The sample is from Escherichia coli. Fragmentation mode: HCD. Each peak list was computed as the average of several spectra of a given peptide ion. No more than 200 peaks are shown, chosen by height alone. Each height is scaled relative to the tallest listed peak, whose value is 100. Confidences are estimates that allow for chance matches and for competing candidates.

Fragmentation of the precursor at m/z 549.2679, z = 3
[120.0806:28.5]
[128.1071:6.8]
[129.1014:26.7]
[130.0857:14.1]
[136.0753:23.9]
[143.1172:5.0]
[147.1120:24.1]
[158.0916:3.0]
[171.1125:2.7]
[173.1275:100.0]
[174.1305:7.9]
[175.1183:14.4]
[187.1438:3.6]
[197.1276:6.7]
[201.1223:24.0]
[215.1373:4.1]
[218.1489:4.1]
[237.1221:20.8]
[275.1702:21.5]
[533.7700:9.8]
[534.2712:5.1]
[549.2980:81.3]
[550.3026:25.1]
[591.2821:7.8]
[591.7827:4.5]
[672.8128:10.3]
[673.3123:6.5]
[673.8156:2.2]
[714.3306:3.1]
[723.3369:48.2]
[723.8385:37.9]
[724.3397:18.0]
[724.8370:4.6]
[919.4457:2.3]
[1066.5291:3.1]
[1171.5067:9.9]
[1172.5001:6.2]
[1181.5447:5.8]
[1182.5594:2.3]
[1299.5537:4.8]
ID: TVTYDFERLMDGAK
Estimated probability: 99%
Runners-up: none
Formula: C72H112N18O24S
Calculated mass: 1644.7818 Da
Species: Escherichia coli
Marked peaks: 147.1120 [y1], 218.1489 [y2], 275.1702 [y3], 1066.5291 [y9], 533.7700 [y9^2], 591.2821 [y10^2], 672.8128 [y11^2], 723.3369 [y12^2], 201.1223 [b2], 129.1014 [y1-H2O], 130.0857 [y1-NH3], 714.3306 [y12-H2O^2], 173.1275 [a2], 120.0806 [imm(F)], 136.0753 [imm(Y)], 174.1305 [a2 13C], 534.2712 [y9^2 13C], 591.7827 [y10^2 13C], 673.3123 [y11^2 13C], 673.8156 [y11^2 13C2], 723.8385 [y12^2 13C], 724.3397 [y12^2 13C2], 724.8370 [y12^2 13C3]